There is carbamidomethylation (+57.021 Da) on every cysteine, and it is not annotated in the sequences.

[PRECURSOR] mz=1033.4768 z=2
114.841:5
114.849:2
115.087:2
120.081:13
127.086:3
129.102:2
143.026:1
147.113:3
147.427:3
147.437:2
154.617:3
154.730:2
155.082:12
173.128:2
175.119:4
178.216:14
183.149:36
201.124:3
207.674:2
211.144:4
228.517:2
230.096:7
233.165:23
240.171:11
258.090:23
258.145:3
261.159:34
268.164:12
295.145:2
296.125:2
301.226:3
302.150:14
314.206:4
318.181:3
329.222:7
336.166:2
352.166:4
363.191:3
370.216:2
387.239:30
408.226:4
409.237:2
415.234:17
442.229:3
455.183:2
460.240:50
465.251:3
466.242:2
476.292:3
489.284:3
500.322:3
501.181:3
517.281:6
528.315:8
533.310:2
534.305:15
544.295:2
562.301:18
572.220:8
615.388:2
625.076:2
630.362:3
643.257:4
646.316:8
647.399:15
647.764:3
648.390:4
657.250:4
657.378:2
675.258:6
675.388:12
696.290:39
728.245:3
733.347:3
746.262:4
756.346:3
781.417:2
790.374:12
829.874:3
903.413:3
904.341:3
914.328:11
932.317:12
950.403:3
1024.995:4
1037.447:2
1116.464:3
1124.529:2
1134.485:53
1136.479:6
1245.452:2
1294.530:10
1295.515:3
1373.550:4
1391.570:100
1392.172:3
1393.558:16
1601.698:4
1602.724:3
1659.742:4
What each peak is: 147.113 -> y1 | 363.191 -> y3 | 460.240 -> y4 | 646.316 -> y5 | 733.347 -> y6 | 790.374 -> y7 | 950.403 -> y8 | 1037.447 -> y9 | 1134.485 -> y10 | 1294.530 -> y11 | 647.764 -> y11++ | 1391.570 -> y12 | 696.290 -> y12++ | 1601.698 -> y14 | 829.874 -> y15++ | 903.413 -> y16++ | 261.159 -> b2 | 408.226 -> b3 | 465.251 -> b4 | 562.301 -> b5 | 675.388 -> b6 | 129.102 -> y1-H2O | 258.145 -> y2-H2O | 442.229 -> y4-H2O | 1116.464 -> y10-H2O | 1373.550 -> y12-H2O | 544.295 -> b5-H2O | 657.378 -> b6-H2O | 233.165 -> a2 | 534.305 -> a5 | 647.399 -> a6 | 127.086 -> internal GP-CO | 155.082 -> internal GP | 183.149 -> internal PI-CO | 211.144 -> internal PI | 230.096 -> internal PC-CO | 258.090 -> internal PC | 268.164 -> internal GPI | 295.145 -> internal FF | 302.150 -> internal FGP | 352.166 -> internal FFG | 415.234 -> internal FGPI | 675.258 -> internal PSCGSW | 120.081 -> imm F | 409.237 -> b3 iso1 | 1295.515 -> y11 iso1 | 1602.724 -> y14 iso1
Interpretation: IFFGPIPCPSCGSWPSEK
Certainty: 0.99
Precursor mass error: -2.3 ppm
Explained intensity: 71%
Cleavages seen: 15 of 17
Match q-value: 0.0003
Observed mass: 2064.939 Da
Stretches of unproven order: I1-F2, S16-E17

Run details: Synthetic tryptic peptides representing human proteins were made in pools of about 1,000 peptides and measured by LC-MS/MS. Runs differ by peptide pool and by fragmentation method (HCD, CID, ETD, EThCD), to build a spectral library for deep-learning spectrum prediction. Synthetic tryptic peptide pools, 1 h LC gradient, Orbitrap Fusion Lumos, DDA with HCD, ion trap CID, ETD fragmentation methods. Experimental condition: run type: standard; material: synthetic tryptic peptide pool. For these spectra the fragmentation method was HCD. Sample: chemically synthesised peptides.